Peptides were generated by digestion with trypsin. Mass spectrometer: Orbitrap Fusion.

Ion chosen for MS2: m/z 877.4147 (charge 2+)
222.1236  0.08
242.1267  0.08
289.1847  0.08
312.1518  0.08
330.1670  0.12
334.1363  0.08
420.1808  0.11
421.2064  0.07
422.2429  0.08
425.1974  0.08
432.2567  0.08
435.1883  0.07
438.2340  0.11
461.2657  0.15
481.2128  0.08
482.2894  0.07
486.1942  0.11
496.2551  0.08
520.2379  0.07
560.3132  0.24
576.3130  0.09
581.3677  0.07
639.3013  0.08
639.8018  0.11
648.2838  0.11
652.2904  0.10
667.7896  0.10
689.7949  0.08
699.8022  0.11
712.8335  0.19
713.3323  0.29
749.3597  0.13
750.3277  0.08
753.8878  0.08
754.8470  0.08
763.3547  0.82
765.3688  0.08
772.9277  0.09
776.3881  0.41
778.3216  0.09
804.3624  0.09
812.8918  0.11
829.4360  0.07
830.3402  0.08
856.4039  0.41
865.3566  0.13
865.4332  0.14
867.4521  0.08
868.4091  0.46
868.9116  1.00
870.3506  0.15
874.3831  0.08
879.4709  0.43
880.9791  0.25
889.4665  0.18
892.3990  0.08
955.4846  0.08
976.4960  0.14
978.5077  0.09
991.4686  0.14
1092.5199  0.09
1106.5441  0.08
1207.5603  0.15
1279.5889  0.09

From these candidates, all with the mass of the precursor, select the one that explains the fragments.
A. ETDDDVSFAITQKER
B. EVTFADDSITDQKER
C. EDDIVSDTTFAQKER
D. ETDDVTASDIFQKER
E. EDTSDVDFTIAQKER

EVTFADDSITDQKER (B). Matched b and y fragment ions: 3 for A, 12 for B, 4 for C, 3 for D and 3 for E.

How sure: very high, 99%
Peak identities:
y3	432.2567
y4	560.3132
y6	776.3881
y7	889.4665
y8	976.4960
y11^2+	639.3013
y12^2+	712.8335
y13^2+	763.3547
y14^2+	812.8918
b3	330.1670
b7	778.3216
b8	865.3566
y13-17^2+	754.8470
b3-18	312.1518
a7	750.3277
parent-18^2+	868.4091
parent-17^2+	868.9116
internal FAD	334.1363
internal TFAD	435.1883
y11^2+ isotope	639.8018
y12^2+ isotope	713.3323